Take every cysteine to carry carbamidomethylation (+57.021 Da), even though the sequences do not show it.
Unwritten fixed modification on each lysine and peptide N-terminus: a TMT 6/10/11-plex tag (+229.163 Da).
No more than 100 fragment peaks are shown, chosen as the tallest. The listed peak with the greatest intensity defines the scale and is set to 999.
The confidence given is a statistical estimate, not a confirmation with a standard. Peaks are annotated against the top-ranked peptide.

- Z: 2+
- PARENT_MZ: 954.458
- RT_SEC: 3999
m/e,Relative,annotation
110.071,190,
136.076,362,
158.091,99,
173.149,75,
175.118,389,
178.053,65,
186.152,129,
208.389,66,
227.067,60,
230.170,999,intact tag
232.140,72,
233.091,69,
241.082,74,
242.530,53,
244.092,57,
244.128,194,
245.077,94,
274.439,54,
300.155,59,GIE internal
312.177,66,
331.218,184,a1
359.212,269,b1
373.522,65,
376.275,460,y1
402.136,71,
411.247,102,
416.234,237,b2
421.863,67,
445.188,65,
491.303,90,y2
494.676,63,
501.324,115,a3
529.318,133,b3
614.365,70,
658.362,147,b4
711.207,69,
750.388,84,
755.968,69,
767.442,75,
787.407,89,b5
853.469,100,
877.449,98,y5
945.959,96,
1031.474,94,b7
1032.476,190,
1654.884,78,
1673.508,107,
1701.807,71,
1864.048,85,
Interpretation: EGIEEEDQEEDK
Match probability: 99%
Calculated mass: 1906.9049 Da; Explained intensity: 45%; Bonds covered: 8 of 11; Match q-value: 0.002; Protein match: Ribosomal biogenesis protein LAS1L (LAS1L, Q9Y4W2); Species: Homo sapiens; Neutral mass: 1906.901 Da; Order not shown by the fragments: E6-D7, Q8-E10

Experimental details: The sample was prepared from Homo sapiens. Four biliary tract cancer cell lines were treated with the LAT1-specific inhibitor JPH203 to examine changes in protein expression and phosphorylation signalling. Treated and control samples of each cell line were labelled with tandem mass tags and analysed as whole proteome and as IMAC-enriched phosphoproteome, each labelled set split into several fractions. Recorded for this sample: strain: KKU-055; material: biliary tract cancer cells; extract: whole proteome. Digested with trypsin. Data were collected on Q Exactive.